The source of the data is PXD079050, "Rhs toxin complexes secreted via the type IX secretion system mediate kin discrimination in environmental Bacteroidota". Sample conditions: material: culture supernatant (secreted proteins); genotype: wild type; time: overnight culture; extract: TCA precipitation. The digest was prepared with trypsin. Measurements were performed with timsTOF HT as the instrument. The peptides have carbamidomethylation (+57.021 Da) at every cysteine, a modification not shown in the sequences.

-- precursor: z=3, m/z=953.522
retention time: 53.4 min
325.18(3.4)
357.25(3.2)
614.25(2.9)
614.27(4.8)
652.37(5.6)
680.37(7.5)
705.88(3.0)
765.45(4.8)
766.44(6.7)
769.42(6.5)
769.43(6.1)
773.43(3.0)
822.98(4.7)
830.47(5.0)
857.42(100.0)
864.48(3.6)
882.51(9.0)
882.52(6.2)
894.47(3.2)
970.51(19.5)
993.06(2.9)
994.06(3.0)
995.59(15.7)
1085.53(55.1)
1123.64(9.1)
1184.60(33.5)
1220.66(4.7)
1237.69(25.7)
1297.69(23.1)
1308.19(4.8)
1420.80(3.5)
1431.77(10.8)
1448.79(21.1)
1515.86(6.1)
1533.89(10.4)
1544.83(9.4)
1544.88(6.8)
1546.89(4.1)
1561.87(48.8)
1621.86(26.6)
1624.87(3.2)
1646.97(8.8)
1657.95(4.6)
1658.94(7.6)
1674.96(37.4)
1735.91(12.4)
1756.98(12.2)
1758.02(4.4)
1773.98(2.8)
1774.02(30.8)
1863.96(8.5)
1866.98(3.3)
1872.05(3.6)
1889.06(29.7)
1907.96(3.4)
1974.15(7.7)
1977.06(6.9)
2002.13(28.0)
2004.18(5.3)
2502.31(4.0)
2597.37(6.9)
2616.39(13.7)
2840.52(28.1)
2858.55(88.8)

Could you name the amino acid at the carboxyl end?
Lysine, K.

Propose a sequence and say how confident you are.
IKNLNDALIQNPNLLVDIPCNELPK
Estimated probability: 99%

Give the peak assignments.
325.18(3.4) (n/a)
357.25(3.2) (y3)
614.25(2.9) (n/a)
614.27(4.8) (n/a)
652.37(5.6) (n/a)
680.37(7.5) (b6-H2O)
705.88(3.0) (n/a)
765.45(4.8) (n/a)
766.44(6.7) (n/a)
769.42(6.5) (b7)
769.43(6.1) (n/a)
773.43(3.0) (n/a)
822.98(4.7) (n/a)
830.47(5.0) (n/a)
857.42(100.0) (y7)
864.48(3.6) (n/a)
882.51(9.0) (b8)
882.52(6.2) (n/a)
894.47(3.2) (n/a)
970.51(19.5) (y8)
993.06(2.9) (b18-NH3^2)
994.06(3.0) (n/a)
995.59(15.7) (b9)
1085.53(55.1) (y9)
1123.64(9.1) (b10)
1184.60(33.5) (y10)
1220.66(4.7) (b11-NH3)
1237.69(25.7) (b11)
1297.69(23.1) (y11)
1308.19(4.8) (b23^2)
1420.80(3.5) (a13)
1431.77(10.8) (b13-NH3)
1448.79(21.1) (b13)
1515.86(6.1) (n/a)
1533.89(10.4) (a14)
1544.83(9.4) (b14-NH3)
1544.88(6.8) (n/a)
1546.89(4.1) (n/a)
1561.87(48.8) (b14)
1621.86(26.6) (y14)
1624.87(3.2) (n/a)
1646.97(8.8) (a15)
1657.95(4.6) (n/a)
1658.94(7.6) (n/a)
1674.96(37.4) (b15)
1735.91(12.4) (y15)
1756.98(12.2) (b16-NH3)
1758.02(4.4) (n/a)
1773.98(2.8) (n/a)
1774.02(30.8) (b16)
1863.96(8.5) (y16)
1866.98(3.3) (n/a)
1872.05(3.6) (n/a)
1889.06(29.7) (b17)
1907.96(3.4) (n/a)
1974.15(7.7) (n/a)
1977.06(6.9) (y17)
2002.13(28.0) (b18)
2004.18(5.3) (n/a)
2502.31(4.0) (b22)
2597.37(6.9) (b23-H2O)
2616.39(13.7) (n/a)
2840.52(28.1) (n/a)
2858.55(88.8) (precursor)

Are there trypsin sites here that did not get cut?
1 missed, following K2.